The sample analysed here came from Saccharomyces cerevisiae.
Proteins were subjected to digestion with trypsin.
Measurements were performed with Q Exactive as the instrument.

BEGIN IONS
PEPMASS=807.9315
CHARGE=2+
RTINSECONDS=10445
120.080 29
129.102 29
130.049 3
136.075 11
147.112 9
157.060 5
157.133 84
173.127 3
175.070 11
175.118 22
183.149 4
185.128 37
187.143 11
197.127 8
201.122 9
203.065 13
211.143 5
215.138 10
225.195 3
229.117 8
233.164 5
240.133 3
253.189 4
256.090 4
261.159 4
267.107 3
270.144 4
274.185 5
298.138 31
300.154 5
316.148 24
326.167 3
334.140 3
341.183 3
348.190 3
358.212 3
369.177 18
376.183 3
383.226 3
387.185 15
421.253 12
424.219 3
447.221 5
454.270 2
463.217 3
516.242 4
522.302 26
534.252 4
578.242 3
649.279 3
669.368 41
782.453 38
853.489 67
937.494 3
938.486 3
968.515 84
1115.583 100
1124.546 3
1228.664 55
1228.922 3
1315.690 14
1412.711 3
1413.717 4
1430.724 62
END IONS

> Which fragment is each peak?
y1+ 175.118
y2+ 274.185
y3+ 421.253
y4+ 522.302
y5+ 669.368
y6+ 782.453
y7+ 853.489
y8+ 968.515
y9+ 1115.583
y10+ 1228.664
y11+ 1315.690
y12+ 1430.724
b2+ 185.128
b3+ 300.154
b4+ 387.185
y12-H2O+ 1412.711
b4-H2O+ 369.177
a2+ 157.133
int. SL-CO 173.127
int. N[+0.9840]S-CO 175.070
int. SL 201.122
int. N[+0.9840]S 203.065
int. LN[+0.9840] 229.117
int. LF-CO 233.164
int. LF 261.159
int. LN[+0.9840]S-H2O 298.138
int. LN[+0.9840]S 316.148
int. FDA 334.140
int. SLF 348.190
int. LFD 376.183
int. LFDA 447.221
int. N[+0.9840]SLF 463.217
imm F 120.080
y12-H2O+ isotope 1413.717

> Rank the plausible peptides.
ALN[+0.9840]SLFDALFTFVR, very high, 99%

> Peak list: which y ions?
y1, y2, y3, y4, y5, y6, y7, y8, y9, y10, y11 and y12.